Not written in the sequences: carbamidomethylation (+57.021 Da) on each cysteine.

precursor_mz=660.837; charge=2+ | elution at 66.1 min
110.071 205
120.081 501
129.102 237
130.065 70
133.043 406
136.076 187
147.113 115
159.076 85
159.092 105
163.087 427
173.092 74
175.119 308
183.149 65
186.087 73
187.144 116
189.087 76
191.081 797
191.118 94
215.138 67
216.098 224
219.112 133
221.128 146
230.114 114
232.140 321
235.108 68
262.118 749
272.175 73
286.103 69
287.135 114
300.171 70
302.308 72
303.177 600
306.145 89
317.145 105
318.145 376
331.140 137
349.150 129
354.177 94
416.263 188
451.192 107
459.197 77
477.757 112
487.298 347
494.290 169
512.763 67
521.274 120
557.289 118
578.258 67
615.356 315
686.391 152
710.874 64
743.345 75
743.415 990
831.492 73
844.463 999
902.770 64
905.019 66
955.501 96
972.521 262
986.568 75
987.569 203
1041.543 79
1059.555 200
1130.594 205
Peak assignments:
ion	m/z
y1 +R	175.119
y2 +G	232.140
y3 +A	303.177
y4 +I	416.263
y5 +A	487.298
y6 +Q	615.356
y7 +A	686.391
y8 +G	743.415
y9 +T	844.463
y10 +Q	972.521
y11 +S	1059.555
y12 +A	1130.594
b1 +[+43.0058]-F	191.081
b2 +A	262.118
b3 +S	349.150
b5 +QT	578.258
y10-NH3	955.501
y10-H2O++	477.757
y11-H2O	1041.543
y11-H2O++	521.274
y12-NH3++	557.289
b3-H2O	331.140
b4-H2O	459.197
a1	163.087
internal-AS	159.076
internal-SQ	216.098
internal-QT	230.114
internal-ASQ	287.135
internal-SQT	317.145
imm F	120.081
Best hit: [+43.0058]-FASQTGAQAIAGR (good, 90%)
Mods: carbamylation on the N-terminus
Molecular formula: C55H89N19O19
Share of listed intensity explained: 69%
Backbone bonds with an ion: 12 of 12
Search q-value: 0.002
Protein's organism: Phaffia rhodozyma
Residues whose order the peaks leave open: none

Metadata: This sample is of Phaffia rhodozyma origin. Sample details: strain: CBS 6938; genotype: wild type; material: cells; time: 12 h culture; extract: K-ε-GG ubiquitin remnant peptide enrichment. Protease for the digest: trypsin. These are HCD spectra acquired on Q Exactive HF-X.